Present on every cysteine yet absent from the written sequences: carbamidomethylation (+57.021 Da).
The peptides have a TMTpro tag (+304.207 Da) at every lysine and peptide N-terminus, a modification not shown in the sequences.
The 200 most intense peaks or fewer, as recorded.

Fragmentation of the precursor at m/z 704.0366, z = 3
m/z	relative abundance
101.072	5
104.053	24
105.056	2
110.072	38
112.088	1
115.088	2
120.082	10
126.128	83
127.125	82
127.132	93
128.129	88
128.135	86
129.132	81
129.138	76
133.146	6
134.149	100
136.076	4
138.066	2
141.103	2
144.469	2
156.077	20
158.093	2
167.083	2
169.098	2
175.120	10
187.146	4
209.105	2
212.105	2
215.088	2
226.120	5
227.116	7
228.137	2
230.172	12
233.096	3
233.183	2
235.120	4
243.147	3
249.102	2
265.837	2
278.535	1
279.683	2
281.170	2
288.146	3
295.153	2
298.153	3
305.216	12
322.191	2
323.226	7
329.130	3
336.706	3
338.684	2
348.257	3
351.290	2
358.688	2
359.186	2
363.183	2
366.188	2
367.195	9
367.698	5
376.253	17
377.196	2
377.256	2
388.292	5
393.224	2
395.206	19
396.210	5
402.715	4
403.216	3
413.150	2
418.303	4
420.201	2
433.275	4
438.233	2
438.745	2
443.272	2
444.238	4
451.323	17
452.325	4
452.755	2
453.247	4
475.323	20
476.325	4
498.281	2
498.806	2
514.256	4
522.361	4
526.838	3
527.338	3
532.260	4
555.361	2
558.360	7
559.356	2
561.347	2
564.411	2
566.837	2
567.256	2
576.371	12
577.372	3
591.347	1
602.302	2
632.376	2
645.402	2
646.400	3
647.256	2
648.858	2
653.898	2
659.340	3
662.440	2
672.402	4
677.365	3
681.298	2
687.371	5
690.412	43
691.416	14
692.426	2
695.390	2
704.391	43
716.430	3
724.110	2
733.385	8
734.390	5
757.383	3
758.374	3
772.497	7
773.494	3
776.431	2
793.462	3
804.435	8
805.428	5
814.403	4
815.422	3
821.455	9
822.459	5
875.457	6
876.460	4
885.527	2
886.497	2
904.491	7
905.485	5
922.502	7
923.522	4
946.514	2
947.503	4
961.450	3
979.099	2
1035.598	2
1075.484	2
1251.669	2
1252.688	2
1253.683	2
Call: AGEM(+15.99)LRQEAASLSSSPR (confidence 0.90)
PTMs: oxidation on M4
Monoisotopic mass: 2109.0809 Da
Error: +3.3 ppm
Matched intensity: 60%
Backbone bonds with an ion: 6 of 16
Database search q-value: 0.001
Source protein: MutS protein homolog 4 (Msh4, Q99MT2)
Taxon: Mus musculus
Neutral mass: 2109.088 Da
Order not fixed by the main ion series: E3-E8, S11-P16
Peaks accounted for: 101.072 -> immonium Q, 104.053 -> immonium M, 105.056 -> immonium M iso1, 112.088 -> immonium R-NH3, 126.128 -> reporter ion, 127.125 -> reporter ion, 127.132 -> reporter ion, 128.129 -> reporter ion, 128.135 -> reporter ion, 129.132 -> reporter ion, 129.138 -> reporter ion, 133.146 -> reporter ion, 134.149 -> reporter ion, 158.093 -> y(1)-NH3, 175.120 -> y(1), 305.216 -> intact tag, 348.257 -> a(1), 358.688 -> y(7)-NH3++, 367.195 -> y(7)++, 367.698 -> y(7)++ iso1, 376.253 -> b(1), 377.256 -> b(1) iso1, 402.715 -> y(8)++, 403.216 -> y(8)++ iso1, 433.275 -> b(2), 438.233 -> y(9)++, 733.385 -> y(7), 734.390 -> y(7) iso1, 804.435 -> y(8), 875.457 -> y(9), 876.460 -> y(9) iso1

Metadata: Sample: Mus musculus. The sample: material: medial prefrontal cortex. Enzyme used for proteolysis: trypsin. Spectrometer: Orbitrap Fusion Lumos.